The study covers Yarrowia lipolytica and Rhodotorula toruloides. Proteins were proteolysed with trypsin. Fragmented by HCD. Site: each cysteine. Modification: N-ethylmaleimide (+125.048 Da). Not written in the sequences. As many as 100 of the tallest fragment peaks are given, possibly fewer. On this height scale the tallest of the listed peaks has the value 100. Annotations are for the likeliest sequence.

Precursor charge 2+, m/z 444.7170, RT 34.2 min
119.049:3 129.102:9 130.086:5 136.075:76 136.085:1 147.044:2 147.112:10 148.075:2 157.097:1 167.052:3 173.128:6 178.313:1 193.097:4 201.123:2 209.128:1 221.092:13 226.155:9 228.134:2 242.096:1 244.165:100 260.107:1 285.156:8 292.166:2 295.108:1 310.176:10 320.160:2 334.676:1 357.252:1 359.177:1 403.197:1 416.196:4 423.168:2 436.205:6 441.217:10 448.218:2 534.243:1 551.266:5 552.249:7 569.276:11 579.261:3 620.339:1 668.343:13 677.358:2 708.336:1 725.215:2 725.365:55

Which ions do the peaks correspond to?
mz,ion
147.112,y1 +K
310.176,y2 +Y
441.217,y3 +M
569.276,y4 +Q
668.343,y5 +V
334.676,y5²⁺
725.365,y6 +G
221.092,b2 +YG
320.160,b3 +V
448.218,b4 +Q
579.261,b5 +M
129.102,y1-H2O
130.086,y1-NH3
551.266,y4-H2O
552.249,y4-NH3
708.336,y6-NH3
193.097,a2
292.166,a3
436.205,parent-NH3²⁺
157.097,internal GV
228.134,internal VQ
260.107,internal QM
285.156,internal GVQ
359.177,internal VQM
416.196,internal GVQM
423.168,internal QMY
136.075,immonium Y

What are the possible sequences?
YGVQMYK 0.99

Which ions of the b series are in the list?
b2, b3, b4 and b5.

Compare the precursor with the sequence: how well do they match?
Taking 444.7178 as the calculated m/z, the error equals -1.9 ppm.

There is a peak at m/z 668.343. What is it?
m/z: 668.343 | Ion: y5 | Description: the last 5 residues (VQMYK), charge 1+